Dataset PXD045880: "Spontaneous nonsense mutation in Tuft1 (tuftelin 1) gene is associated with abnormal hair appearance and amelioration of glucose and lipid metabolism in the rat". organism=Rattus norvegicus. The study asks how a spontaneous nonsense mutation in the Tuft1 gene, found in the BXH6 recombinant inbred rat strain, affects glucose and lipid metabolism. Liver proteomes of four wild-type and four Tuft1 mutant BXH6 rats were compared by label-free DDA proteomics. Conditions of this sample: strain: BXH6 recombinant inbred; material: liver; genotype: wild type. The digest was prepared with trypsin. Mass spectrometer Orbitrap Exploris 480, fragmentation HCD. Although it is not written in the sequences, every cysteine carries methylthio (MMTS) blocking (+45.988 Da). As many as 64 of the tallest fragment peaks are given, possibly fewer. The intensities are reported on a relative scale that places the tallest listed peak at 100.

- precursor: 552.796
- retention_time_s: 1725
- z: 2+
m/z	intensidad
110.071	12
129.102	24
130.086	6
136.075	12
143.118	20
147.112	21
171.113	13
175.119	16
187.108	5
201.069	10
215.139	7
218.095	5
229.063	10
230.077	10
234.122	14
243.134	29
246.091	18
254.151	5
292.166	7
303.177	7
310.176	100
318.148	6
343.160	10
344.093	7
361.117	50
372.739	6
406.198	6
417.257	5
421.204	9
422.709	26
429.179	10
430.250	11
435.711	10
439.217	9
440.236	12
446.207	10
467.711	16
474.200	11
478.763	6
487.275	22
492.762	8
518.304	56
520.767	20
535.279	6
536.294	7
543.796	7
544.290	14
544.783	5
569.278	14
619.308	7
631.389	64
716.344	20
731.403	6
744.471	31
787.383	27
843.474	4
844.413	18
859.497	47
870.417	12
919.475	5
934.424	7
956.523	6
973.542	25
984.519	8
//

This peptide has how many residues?
Residue count: 9.

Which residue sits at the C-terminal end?
The residue is lysine (K).

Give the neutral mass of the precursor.
1103.577 Da, calculated as (m/z − 1.00728) × 2.

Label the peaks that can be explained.
y1-H2O = 129.102, y1-NH3 = 130.086, y1 = 147.112, int(LT) = 215.139, a2 = 218.095, b2-NH3 = 229.063, int(ND) = 230.077, b2 = 246.091, int(NDL) = 343.160, b3-NH3 = 344.093, b3 = 361.117, y6^2+ = 372.739, y3 = 417.257, y7^2+ = 430.250, a4 = 446.207, b4 = 474.200, y8-NH3^2+ = 478.763, y8^2+ = 487.275, y4 = 518.304, b5-H2O = 569.278, y5 = 631.389, y6 = 744.471, y7 = 859.497, y8-NH3 = 956.523, y8 = 973.542

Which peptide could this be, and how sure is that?
MNDLLTNRK
Probability: 0.99
Likely also present: GLM(ox)AFEHQR/2 at m/z 552.77, with b2 = 171.113, y1 = 175.119, y2 = 303.177, b3 = 318.148, y3 = 440.236, y5 = 716.344, y6 = 787.383, y7 = 934.424